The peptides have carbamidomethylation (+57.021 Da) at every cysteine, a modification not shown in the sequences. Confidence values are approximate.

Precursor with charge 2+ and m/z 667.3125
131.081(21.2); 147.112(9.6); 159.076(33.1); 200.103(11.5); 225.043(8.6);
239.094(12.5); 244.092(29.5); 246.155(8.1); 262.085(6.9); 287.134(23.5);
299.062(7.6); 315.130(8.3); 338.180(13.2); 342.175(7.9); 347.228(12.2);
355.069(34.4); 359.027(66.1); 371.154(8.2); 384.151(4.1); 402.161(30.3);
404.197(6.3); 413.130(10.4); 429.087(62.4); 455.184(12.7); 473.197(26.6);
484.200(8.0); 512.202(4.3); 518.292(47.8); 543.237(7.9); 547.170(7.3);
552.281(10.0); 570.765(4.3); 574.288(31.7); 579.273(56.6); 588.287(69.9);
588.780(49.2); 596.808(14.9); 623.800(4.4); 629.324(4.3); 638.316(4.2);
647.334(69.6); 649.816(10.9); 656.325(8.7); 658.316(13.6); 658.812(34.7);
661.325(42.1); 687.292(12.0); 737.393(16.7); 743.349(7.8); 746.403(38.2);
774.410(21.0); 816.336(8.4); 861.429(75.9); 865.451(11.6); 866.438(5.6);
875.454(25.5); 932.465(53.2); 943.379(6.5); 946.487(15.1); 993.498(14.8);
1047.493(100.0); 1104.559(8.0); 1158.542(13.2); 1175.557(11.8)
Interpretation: SAQDADVEGNSLK
ID confidence: 0.99
Modifications: none | Chemical formula: C53H88N16O24 | Monoisotopic mass: 1332.6157 Da | Error: -4.0 ppm | Neutral mass: 1332.610 Da
Peak identities: 1047.493 y10; 861.429 y8; 647.334 y6; 579.273 y11-H2O++; 932.465 y9; 518.292 y5; 746.403 y7; 159.076 b2; 402.161 b4; 244.092 internal QD; 473.197 b5; 287.134 b3; 131.081 a2; 455.184 b5-H2O; 347.228 y3; 687.292 b7; 1175.557 y11; 200.103 internal AQ; 147.112 y1; 816.336 b8; 315.130 internal AQD; 623.800 y12++; 629.324 y6-H2O; 384.151 b4-H2O

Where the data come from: Taxon: Homo sapiens. Fragmented using HCD.